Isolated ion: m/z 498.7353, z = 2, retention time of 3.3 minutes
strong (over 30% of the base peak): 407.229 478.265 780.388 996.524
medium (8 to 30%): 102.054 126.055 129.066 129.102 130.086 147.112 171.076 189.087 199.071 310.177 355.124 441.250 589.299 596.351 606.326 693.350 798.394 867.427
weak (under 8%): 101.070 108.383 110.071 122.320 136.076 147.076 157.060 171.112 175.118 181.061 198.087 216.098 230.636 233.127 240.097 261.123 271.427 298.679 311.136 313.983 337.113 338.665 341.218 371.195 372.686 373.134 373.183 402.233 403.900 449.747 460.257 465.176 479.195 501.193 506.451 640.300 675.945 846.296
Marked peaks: y_3 = 407.229; y_4 = 478.265; y_7 = 780.388; y_6 = 693.350; y_1 = 147.112; y_5-NH3 = 589.299; b_2-H2O = 199.071; y_2 = 310.177; a_2 = 189.087; y_5 = 606.326; y_1-H2O = 129.102; a_1 = 102.054; y_8 = 867.427; y_1-NH3 = 130.086; internal-SQ = 216.098; internal-PY = 261.123; b_4-H2O = 373.134; internal-PY-CO = 233.127; b_5-H2O = 501.193; y_6-NH3++ = 338.665; y_4-H2O = 460.257; imm Q = 101.070; internal-SQ-H2O = 198.087; imm Y = 136.076
Proposed peptides:
1. ESSSQAPYK, 99%
Modified residues: none
Error: +0.1 ppm
Share of listed intensity explained: 52%
Bond coverage: 8 of 8
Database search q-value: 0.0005
Order not shown by the fragments: none

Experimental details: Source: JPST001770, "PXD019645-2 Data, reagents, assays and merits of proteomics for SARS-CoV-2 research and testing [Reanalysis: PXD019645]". The digesting enzyme was trypsin. Instrument = Orbitrap Fusion Lumos.